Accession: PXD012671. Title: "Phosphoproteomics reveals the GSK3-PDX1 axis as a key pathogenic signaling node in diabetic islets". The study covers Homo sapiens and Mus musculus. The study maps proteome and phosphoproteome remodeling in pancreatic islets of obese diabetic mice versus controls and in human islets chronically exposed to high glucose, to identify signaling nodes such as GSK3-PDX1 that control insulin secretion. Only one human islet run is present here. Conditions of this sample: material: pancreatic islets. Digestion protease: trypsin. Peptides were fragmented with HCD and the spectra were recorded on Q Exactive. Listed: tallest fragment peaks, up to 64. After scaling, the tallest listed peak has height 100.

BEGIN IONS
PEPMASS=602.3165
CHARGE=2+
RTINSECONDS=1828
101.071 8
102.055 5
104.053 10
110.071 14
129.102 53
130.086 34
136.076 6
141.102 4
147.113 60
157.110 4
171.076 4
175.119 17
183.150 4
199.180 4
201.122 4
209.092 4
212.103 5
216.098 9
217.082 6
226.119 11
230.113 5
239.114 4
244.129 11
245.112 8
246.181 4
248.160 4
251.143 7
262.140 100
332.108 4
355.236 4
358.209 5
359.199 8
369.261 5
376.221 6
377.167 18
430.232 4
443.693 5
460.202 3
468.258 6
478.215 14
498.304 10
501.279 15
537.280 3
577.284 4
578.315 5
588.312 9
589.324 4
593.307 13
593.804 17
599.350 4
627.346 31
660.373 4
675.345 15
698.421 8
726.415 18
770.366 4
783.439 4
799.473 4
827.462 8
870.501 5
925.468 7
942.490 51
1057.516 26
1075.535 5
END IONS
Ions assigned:
147.11 → y1
262.14 → y2
377.17 → y3
478.22 → y4
577.28 → y5
369.26 → b3
498.30 → b4
627.35 → b5
726.42 → b6
827.46 → b7
942.49 → b8
1057.52 → b9
129.10 → y1-18
130.09 → y1-17
244.13 → y2-18
245.11 → y2-17
460.20 → y4-18
925.47 → b8-17
599.35 → a5
698.42 → a6
799.47 → a7
593.31 → precursor-18(2+)
593.80 → precursor-17(2+)
201.12 → int VT
217.08 → int TD
332.11 → int TDD
102.06 → E immonium
Call: RLVEEVTDDK (confident)
PTMs: none
Formula: C50H86N14O20
Precursor mass error: +3.5 ppm
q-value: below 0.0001
Residues the ladder does not order: R1-V3